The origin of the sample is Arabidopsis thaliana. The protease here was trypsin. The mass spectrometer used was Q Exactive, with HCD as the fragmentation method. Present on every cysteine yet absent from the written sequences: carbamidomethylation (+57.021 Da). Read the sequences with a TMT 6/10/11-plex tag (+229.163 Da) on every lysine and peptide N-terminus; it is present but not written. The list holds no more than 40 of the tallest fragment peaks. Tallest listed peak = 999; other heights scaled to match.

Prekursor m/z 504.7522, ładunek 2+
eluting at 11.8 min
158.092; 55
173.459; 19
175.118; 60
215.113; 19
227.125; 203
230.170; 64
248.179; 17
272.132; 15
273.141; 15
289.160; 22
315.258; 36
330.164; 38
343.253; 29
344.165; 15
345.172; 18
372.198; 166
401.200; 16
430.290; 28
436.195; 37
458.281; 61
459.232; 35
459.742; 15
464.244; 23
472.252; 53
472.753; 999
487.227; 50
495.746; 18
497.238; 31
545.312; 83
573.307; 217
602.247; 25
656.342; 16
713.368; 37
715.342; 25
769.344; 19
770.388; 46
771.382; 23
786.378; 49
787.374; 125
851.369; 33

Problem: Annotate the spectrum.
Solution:
175.12  y(1) +R
289.16  y(3) +GG
436.20  y(4) +M[Oxidation]
343.25  b(1) +I
458.28  b(2) +D
573.31  b(3) +D
158.09  y(1)-NH3
215.11  y(2)-NH3
272.13  y(3)-NH3
372.20  y(4)-CH4SO
487.23  y(5)-CH4SO
602.25  y(6)-CH4SO
656.34  b(4)-CH4SO
713.37  b(5)-CH4SO
770.39  b(6)-CH4SO
315.26  a(1)
430.29  a(2)
545.31  a(3)
472.75  precursor-CH4SO++
495.75  precursor-H2O++
230.17  tag ion

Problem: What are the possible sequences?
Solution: IDDM[Oxidation]GGR
Chance of being right: 99%

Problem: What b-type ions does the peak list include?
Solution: b1, b2 and b3.

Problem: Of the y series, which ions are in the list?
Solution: y1, y3 and y4.